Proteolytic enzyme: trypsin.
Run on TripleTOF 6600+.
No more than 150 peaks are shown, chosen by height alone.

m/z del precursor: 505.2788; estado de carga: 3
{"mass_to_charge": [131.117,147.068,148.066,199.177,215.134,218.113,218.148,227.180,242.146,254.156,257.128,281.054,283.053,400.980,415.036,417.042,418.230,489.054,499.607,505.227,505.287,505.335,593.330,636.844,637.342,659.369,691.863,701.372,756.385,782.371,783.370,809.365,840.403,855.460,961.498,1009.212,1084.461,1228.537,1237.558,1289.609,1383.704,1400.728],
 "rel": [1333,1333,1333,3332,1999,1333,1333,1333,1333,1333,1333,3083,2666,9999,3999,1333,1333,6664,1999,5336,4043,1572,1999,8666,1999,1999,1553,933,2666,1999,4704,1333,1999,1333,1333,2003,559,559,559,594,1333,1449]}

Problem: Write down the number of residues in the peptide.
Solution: Residue count: 14.

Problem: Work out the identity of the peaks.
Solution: 218.15: y2 | 418.23: y4 | 659.37: y6 | 593.33: y11++ | 636.84: y12++ | 1400.73: y13 | 242.15: b2 | 756.39: b7 | 855.46: b8 | 1383.70: y13-NH3 | 691.86: y13-H2O++ | 499.61: p-NH3+++ | 637.34: y12++ iso1

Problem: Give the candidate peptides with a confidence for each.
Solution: IQSPKDSVQLAEAK
Match confidence: very high, 99%